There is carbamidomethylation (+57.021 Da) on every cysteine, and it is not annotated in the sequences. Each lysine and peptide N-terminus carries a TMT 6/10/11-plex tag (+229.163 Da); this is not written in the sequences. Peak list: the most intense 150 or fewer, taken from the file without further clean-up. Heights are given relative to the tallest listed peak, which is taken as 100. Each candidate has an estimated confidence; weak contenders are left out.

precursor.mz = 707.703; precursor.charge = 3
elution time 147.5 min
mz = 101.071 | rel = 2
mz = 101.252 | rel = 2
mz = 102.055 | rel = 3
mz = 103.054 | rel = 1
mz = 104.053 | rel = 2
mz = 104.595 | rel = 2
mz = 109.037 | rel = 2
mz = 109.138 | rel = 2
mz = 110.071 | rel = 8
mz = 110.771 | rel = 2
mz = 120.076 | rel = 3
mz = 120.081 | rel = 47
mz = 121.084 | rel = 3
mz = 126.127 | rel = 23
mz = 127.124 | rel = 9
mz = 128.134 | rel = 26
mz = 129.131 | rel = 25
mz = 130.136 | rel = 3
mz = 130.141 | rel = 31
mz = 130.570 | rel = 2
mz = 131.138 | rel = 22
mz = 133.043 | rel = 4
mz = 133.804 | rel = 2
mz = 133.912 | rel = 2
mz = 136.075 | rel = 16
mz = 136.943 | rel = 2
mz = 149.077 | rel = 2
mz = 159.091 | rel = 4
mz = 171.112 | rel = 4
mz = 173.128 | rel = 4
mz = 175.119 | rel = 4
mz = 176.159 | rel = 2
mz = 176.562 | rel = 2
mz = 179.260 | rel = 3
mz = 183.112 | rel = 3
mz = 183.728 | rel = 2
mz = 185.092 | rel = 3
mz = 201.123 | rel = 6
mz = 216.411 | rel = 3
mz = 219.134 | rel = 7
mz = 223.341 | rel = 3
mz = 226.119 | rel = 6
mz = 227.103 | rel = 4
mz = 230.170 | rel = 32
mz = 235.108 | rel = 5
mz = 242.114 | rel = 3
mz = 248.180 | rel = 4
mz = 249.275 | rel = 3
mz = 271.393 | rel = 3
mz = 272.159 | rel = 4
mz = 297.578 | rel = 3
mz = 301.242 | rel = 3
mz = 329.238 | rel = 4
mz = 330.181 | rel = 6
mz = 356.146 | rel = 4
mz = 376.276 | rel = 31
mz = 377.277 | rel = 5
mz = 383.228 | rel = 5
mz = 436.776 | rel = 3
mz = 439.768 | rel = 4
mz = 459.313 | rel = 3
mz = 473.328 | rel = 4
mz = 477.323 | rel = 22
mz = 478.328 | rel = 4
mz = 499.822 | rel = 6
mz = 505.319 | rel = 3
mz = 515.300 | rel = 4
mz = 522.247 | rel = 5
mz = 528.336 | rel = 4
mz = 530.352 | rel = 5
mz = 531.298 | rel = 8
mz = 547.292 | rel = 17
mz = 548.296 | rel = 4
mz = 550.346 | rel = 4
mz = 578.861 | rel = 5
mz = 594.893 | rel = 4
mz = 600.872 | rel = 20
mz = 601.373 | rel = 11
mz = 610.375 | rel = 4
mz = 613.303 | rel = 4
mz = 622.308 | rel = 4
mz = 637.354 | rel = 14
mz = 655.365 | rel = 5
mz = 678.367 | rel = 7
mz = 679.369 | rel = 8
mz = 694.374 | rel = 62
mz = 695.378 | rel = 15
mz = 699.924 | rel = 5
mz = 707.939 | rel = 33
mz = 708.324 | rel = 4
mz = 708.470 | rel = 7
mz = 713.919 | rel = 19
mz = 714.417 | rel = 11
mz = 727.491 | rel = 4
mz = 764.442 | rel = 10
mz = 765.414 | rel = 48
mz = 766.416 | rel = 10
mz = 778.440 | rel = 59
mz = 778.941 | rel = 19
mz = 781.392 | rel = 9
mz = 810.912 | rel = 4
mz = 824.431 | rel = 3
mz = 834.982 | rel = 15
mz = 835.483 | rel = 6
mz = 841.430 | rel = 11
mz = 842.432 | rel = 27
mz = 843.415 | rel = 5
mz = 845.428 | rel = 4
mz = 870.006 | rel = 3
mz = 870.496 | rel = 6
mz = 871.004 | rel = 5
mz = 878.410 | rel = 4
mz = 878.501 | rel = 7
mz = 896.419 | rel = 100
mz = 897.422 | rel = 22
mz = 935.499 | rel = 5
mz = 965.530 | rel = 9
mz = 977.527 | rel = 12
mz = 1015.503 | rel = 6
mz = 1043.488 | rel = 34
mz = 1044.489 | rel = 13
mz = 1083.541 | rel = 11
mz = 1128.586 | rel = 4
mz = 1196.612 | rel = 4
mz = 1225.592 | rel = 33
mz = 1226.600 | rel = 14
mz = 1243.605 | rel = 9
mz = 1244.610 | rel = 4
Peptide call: TTDFSDFLSIAGCTK
Match probability: 0.99
Modified residues: only the fixed ones | Chemical formula: C88[13C]8H151N19[15N]2O30S | Monoisotopic mass: 2120.0866 Da | Backbone bonds with an ion: 11 of 14 | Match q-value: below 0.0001 | Protein's organism: Felis catus
Peaks accounted for: y1 376.276, y2 477.323, y3 637.354, y5 765.414, y6 878.501, y7 965.530, y13^2 845.428, b3 547.292, b5 781.392, b6 896.419, b7 1043.488, b9 1243.605, y2-H2O 459.313, y8-NH3^2 531.298, b6-H2O 878.410, b9-H2O 1225.592, internal LS-CO 173.128, internal LS-H2O 183.112, internal LS 201.123, internal FS 235.108, internal SIA 272.159, imm(F) 120.081, imm(C(cam)) 133.043, tag ion 230.170, reporter 126.127, reporter 127.124, reporter 128.134, reporter 129.131, reporter 130.136, reporter 130.141, reporter 131.138, imm(F) isotope 121.084, y1 isotope 377.277, y2 isotope 478.328, b3 isotope 548.296, y5 isotope 766.416, b6 isotope 897.422, b7 isotope 1044.489, b9-H2O isotope 1226.600, b9 isotope 1244.610

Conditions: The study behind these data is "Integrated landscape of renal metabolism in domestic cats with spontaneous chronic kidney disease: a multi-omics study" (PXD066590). Taxon: Felis catus. The sample: material: kidney medulla. Proteins were subjected to digestion with trypsin. Instrument of acquisition: Orbitrap Fusion Lumos.